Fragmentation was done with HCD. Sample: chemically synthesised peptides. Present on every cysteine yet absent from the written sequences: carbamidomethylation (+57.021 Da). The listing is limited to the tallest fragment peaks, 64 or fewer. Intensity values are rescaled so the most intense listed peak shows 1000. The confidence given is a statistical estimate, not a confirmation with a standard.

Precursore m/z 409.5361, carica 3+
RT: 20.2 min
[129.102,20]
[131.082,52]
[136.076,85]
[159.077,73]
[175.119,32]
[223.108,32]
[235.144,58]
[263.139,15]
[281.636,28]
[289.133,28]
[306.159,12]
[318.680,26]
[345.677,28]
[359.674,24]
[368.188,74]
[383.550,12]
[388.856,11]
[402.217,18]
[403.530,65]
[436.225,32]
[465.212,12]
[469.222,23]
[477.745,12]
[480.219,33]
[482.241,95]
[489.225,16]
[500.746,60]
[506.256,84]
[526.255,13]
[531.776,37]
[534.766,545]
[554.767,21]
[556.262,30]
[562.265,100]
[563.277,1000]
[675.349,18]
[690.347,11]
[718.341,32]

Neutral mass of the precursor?
1225.586 Da = 3 × (m/z − 1.00728).

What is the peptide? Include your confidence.
TGGGSRELYMR
Match probability: 99%

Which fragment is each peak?
175.119 -> y1 +R; 306.159 -> y2 +M; 469.222 -> y3 +Y; 477.745 -> y7²⁺; 506.256 -> y8²⁺ +G; 534.766 -> y9²⁺ +G; 563.277 -> y10²⁺ +G; 159.077 -> b2 +TG; 289.133 -> y2-NH3; 526.255 -> y9-NH3²⁺; 554.767 -> y10-NH3²⁺; 131.082 -> a2; 403.530 -> parent-H2O³⁺; 136.076 -> immonium Y

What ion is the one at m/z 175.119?
You are looking at y1 at m/z 175.119, which corresponds to the last residue (R), charge 1+.